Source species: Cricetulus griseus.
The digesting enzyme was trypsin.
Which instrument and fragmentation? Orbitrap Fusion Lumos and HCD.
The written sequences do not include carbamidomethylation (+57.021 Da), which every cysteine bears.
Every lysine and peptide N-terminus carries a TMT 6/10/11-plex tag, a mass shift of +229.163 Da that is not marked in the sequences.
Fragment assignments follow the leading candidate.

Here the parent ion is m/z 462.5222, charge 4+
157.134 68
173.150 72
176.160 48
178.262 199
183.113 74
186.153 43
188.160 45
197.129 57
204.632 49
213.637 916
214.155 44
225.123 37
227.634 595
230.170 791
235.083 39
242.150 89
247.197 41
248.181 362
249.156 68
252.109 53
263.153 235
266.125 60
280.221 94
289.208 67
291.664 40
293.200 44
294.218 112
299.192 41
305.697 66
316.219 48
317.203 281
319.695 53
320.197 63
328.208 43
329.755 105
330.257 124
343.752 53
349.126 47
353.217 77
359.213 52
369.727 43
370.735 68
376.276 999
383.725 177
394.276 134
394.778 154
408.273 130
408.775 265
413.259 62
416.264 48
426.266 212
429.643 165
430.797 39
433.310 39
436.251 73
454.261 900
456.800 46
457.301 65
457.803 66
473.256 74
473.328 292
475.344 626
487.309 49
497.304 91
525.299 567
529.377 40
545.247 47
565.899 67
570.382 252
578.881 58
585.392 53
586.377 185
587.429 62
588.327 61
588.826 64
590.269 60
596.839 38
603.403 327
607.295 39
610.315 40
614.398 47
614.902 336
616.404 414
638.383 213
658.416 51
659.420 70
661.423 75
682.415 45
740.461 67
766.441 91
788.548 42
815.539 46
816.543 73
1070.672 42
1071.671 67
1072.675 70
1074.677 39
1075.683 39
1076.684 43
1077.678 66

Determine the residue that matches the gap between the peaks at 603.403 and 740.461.
A residue mass of 137.059, that of histidine (H), matches the observed gap of 137.058.

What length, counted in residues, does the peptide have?
Length: 12 residues.

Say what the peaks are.
* 376.276 = y_1 +K
* 475.344 = y_2 +V
* 603.403 = y_3 +Q
* 740.461 = y_4 +H
* 370.735 = y_4++
* 317.203 = b_1 +S
* 454.261 = b_2 +H
* 227.634 = b_2++
* 525.299 = b_3 +A
* 263.153 = b_3++
* 638.383 = b_4 +L
* 319.695 = b_4++
* 766.441 = b_5 +Q
* 383.725 = b_5++
* 585.392 = y_3-H2O
* 586.377 = y_3-NH3
* 596.839 = y_8-NH3++
* 436.251 = b_2-H2O
* 289.208 = a_1
* 426.266 = a_2
* 497.304 = a_3
* 214.155 = int(LQ-CO)
* 242.150 = int(LQ)
* 252.109 = int(NH)
* 266.125 = int(HQ)
* 230.170 = whole tag

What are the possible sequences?
SHALQLNNHQVK
Chance of being right: 0.99